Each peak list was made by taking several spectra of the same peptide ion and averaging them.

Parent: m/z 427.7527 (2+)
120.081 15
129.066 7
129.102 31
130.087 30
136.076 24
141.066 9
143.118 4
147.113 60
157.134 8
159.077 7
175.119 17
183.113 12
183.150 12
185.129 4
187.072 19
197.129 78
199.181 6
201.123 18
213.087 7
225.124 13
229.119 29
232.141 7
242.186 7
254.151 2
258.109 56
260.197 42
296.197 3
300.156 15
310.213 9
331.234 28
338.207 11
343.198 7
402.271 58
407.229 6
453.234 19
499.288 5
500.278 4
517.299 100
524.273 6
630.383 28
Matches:
* Q[-17.0265]LLDAALK	almost certain
PTMs: cyclisation to pyroglutamate on Q1
Bond coverage: 6 of 7
Protein match: Anaerobic glycerol-3-phosphate dehydrogenase subunit C (glpC, P0A996)
Stretches of unproven order: Q1-L2
Peak identities: 129.102 y1-H2O, 130.087 y1-NH3, 147.113 y1, 157.134 AL-CO internal, 159.077 DA-CO internal, 185.129 AL internal, 187.072 DA internal, 197.129 a2, 201.123 LD-CO internal, 225.124 b2, 229.119 LD internal, 242.186 y2-H2O, 258.109 DAA internal, 260.197 y2, 300.156 LDA internal, 310.213 a3, 331.234 y3, 338.207 b3, 402.271 y4, 453.234 b4, 499.288 y5-H2O, 517.299 y5, 524.273 b5, 630.383 y6

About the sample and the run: Sample source (organism): Escherichia coli. Fragmentation by HCD.